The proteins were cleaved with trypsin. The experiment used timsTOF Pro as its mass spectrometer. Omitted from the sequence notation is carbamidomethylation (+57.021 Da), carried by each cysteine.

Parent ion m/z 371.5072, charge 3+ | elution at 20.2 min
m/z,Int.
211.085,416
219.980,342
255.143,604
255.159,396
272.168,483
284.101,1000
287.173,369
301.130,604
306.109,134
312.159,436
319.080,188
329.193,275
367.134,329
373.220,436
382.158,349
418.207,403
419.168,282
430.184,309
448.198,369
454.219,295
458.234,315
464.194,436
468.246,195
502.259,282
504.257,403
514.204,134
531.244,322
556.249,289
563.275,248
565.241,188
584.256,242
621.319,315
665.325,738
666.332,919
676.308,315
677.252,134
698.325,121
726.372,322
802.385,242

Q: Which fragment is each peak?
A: 255.14: y2-NH3, 272.17: y2, 373.22: y3, 430.18: b3-H2O, 448.20: b3, 464.19: internal YHY, 502.26: y4, 665.33: y5, 802.39: y6

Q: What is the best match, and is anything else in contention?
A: FYHYETPR (high)

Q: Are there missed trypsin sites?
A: None present.

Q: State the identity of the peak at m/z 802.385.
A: What appears at m/z 802.385 is y6, namely the last 6 residues (HYETPR), charge 1+.

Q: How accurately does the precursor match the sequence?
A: Expected m/z 371.5102; deviation -8.0 ppm.